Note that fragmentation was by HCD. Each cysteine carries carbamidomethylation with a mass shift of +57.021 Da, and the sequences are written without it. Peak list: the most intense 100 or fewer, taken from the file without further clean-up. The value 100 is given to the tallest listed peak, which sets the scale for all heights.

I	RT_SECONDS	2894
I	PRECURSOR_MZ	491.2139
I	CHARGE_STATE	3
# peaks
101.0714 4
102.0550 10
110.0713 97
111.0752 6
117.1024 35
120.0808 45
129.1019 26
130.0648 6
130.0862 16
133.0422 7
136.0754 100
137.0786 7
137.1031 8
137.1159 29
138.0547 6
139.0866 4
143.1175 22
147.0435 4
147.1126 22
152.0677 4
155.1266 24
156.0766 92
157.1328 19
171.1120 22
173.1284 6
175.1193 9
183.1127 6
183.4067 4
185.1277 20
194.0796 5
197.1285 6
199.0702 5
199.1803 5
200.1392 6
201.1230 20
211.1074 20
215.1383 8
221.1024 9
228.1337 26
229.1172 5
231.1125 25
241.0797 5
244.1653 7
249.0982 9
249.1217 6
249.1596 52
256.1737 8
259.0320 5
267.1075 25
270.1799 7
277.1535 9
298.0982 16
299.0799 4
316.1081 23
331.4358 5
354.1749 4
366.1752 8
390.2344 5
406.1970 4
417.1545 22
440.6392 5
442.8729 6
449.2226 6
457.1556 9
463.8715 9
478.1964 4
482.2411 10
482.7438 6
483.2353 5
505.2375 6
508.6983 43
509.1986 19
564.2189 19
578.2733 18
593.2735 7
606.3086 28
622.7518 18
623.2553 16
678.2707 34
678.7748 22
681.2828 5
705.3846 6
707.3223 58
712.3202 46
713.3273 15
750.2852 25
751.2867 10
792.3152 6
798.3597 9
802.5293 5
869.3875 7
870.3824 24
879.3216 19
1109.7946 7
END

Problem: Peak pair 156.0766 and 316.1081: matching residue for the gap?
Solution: The gap amounts to 160.0315; the matching residue is cysteine (C) with carbamidomethylation at residue mass 160.0306.

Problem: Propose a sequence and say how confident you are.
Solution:
- VQVEHEGEFTCH	99%

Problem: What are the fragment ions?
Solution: y1 = 156.0766; y2 = 316.1081; y3 = 417.1545; y4 = 564.2189; y6 = 750.2852; y7 = 879.3216; y8 2+ = 508.6983; y10 2+ = 622.7518; b2 = 228.1337; y2-H2O = 298.0982; y11-NH3 2+ = 678.2707; b2-NH3 = 211.1074; a2 = 200.1392; internal-VEH = 366.1752; imm. Q = 101.0714; imm. E = 102.0550; imm. H = 110.0713; imm. F = 120.0808; imm. C(cam) = 133.0422; imm. H 13C = 111.0752; y8 2+ 13C = 509.1986; y10 2+ 13C = 623.2553; y11-NH3 2+ 13C = 678.7748; y6 13C = 751.2867

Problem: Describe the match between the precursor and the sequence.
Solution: The calculated m/z comes out at 491.2139, for an error of +0.1 ppm.

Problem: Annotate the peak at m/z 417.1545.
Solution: m/z 417.1545 is assigned as y3, that is, the last 3 residues (TCH), charge 1+.

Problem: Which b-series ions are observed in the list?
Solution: b2.